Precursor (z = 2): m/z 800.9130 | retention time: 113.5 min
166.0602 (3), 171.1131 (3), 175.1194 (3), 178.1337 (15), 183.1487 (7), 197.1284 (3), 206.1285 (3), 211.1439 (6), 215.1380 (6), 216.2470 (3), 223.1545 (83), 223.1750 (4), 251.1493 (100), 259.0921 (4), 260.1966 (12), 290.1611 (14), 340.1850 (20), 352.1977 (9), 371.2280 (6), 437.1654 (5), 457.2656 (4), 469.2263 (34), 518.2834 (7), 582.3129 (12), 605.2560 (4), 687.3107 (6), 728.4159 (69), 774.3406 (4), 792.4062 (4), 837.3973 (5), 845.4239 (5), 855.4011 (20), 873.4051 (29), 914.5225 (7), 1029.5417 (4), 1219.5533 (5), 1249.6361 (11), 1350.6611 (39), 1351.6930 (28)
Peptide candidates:
  HLTGYDSVPIEEIK: very strong, 99%
Chemical formula: C72H113N17O24
Theoretical neutral mass: 1599.8144 Da
Precursor mass error: -1.9 ppm
Intensity explained: 84%
Neutral mass: 1599.811 Da
Fragment matches:
* 183.1487 = internal-PI-CO
* 197.1284 = internal-VP
* 211.1439 = internal-PI
* 215.1380 = internal-LT
* 223.1545 = a2
* 251.1493 = b2
* 259.0921 = internal-EE
* 260.1966 = y2
* 340.1850 = internal-PIE
* 352.1977 = b3
* 371.2280 = y3-H2O
* 437.1654 = internal-TGYD
* 469.2263 = internal-PIEE
* 518.2834 = y4
* 582.3129 = internal-PIEEI
* 687.3107 = b6
* 728.4159 = y6
* 774.3406 = b7
* 792.4062 = prec-NH3++
* 855.4011 = b8-H2O
* 873.4051 = b8
* 914.5225 = y8
* 1029.5417 = y9
* 1249.6361 = y11
* 1350.6611 = y12

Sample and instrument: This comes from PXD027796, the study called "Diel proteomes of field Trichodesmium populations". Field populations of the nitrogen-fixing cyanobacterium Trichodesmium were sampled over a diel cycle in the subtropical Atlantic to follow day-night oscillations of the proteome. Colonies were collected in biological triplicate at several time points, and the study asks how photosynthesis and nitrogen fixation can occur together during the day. Sample details: organism: Trichodesmium; material: colonies of mixed morphology; setting: open ocean surface, subtropical Atlantic; extract: SDS protein extract, tryptic digest. The digestion used trypsin. Instrument = Q Exactive HF.